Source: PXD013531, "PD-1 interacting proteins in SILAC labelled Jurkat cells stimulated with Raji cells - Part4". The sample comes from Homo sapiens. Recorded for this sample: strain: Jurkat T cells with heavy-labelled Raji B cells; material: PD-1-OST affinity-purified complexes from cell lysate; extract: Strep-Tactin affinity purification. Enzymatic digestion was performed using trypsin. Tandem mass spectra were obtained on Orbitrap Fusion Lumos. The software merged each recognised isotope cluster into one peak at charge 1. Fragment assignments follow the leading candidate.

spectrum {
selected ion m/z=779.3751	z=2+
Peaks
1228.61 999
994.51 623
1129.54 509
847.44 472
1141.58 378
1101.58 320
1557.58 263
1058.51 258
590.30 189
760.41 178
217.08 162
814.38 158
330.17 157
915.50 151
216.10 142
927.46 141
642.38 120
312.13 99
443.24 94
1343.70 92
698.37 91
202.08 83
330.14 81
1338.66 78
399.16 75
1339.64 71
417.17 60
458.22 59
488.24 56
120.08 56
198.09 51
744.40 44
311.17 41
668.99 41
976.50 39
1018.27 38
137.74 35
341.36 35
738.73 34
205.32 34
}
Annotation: imm F 120.08, internal SQ-H2O 198.09, b2+ 202.08, internal SQ 216.10, b3-H2O+ 312.13, b3+ 330.14, b4-H2O+ 399.16, b4+ 417.17, y5+ 443.24, y6+ 590.30, y8+ 760.41, y9+ 847.44, y10-H2O+ 976.50, y10+ 994.51, y11+ 1141.58, y12+ 1228.61, y13-H2O+ 1338.66, y13-NH3+ 1339.64
Peptide candidates:
- NSQSFFSGLFGGSSK(+8.01) (almost certain)
Error: +0.4 ppm
Bonds covered: 8 of 14
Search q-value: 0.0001
Protein's organism: Homo sapiens
Precursor neutral mass: 1556.736 Da
Residues the ladder does not order: N1-S2, G8-L9, G11-K15